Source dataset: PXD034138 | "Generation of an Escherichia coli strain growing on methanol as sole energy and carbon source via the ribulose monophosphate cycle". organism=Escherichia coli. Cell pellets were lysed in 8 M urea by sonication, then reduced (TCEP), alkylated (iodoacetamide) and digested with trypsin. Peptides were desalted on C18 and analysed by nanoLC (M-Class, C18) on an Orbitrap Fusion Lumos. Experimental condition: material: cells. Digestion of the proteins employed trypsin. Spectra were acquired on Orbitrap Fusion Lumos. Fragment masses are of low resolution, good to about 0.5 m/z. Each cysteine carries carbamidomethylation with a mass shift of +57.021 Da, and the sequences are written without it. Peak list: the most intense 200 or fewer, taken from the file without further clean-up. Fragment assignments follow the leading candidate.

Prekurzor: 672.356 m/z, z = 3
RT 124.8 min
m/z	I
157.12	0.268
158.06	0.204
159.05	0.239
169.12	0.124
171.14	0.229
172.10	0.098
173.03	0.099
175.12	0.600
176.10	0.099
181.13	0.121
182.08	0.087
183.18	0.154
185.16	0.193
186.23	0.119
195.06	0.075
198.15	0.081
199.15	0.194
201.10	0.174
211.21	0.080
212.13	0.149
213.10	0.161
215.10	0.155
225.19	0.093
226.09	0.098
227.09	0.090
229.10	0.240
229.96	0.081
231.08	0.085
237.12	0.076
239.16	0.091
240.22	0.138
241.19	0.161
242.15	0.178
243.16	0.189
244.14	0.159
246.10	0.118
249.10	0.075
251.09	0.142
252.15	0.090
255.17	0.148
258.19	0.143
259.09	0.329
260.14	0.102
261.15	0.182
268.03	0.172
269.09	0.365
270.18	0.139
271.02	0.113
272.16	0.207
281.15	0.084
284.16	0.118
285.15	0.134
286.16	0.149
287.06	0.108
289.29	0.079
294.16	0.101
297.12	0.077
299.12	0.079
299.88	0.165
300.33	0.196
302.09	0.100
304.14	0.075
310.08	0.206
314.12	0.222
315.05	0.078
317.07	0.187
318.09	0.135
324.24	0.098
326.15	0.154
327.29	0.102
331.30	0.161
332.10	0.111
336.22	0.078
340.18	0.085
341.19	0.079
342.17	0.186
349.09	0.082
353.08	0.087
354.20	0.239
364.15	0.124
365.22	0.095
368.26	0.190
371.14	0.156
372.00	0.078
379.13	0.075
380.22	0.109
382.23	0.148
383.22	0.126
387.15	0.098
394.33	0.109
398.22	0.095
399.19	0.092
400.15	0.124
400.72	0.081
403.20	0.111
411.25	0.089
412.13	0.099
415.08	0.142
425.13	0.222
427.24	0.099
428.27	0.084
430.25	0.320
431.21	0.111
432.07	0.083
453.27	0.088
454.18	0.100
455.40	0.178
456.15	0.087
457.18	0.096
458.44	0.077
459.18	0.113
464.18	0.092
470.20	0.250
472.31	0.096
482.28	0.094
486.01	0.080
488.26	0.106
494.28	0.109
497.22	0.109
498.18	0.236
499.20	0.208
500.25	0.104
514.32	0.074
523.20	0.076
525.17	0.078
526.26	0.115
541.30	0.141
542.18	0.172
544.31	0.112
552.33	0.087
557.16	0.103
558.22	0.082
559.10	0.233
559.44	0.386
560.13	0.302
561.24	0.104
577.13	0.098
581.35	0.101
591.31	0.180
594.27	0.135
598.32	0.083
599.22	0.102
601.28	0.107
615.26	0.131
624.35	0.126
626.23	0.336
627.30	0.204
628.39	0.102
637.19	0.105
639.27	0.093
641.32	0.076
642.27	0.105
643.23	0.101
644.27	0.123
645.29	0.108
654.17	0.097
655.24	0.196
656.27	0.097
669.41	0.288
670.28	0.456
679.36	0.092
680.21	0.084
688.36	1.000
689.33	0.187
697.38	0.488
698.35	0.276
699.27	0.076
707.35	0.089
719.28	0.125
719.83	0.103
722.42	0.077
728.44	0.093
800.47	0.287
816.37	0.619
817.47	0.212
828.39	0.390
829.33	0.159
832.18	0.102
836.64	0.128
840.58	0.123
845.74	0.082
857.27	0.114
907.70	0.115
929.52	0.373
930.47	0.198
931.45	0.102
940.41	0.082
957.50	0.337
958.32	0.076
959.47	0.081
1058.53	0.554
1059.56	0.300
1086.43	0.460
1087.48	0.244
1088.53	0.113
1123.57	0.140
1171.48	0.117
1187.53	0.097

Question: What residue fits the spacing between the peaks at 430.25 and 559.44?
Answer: The difference is 129.19, which corresponds to glutamate (E), residue mass 129.04.

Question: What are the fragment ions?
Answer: y6 (688.36), y7 (816.37), y1 (175.12), y9 (1058.53), b6 (697.38), b9 (1086.43), b7 (828.39), y5 (559.44), y8 (929.52), b2-NH3 (269.09), b8 (957.50), b5 (626.23), y4 (430.25), y9 M+1 (1059.56), b6 M+1 (698.35), y1-H2O (157.12), b9 M+1 (1087.48), y7 M+1 (817.47), y8 M+1 (930.47), y3 (317.07), y6 M+1 (689.33), b7 M+1 (829.33), b2 (286.16), b3-NH3 (382.23), y10++ (594.27), y2 (246.10), y4 M+1 (431.21), y10 (1187.53), b6-H2O (679.36), y3-H2O (299.12), b8 M+1 (958.32)

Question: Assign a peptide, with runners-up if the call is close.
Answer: ERIVQAMEEIKEELAAR (very high)

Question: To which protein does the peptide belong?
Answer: UvrABC system protein B (uvrB, P0A8F9), residues 254 to 270.